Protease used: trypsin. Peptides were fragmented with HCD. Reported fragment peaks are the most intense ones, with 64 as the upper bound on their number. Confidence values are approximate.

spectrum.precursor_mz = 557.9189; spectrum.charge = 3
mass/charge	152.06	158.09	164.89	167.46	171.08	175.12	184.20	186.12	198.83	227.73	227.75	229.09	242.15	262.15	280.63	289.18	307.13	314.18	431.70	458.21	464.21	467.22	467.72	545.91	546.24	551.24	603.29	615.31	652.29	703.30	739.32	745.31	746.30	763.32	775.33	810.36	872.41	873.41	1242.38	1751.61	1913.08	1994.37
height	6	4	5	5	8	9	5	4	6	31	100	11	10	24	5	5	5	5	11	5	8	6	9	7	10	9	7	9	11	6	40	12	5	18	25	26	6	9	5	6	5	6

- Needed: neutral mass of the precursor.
  The calculation (m/z − 1.00728) × 3 returns 1670.735 Da.

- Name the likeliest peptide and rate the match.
  * QSSGSTTNVASTSSDSR (99%)

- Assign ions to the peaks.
  175.12 y1+
262.15 y2+
464.21 y4+
551.24 y5+
652.29 y6+
739.32 y7+
810.36 y8+
763.32 b8+
158.09 y1-NH3+
745.31 b8-H2O+
746.30 b8-NH3+

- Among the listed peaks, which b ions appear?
  b8.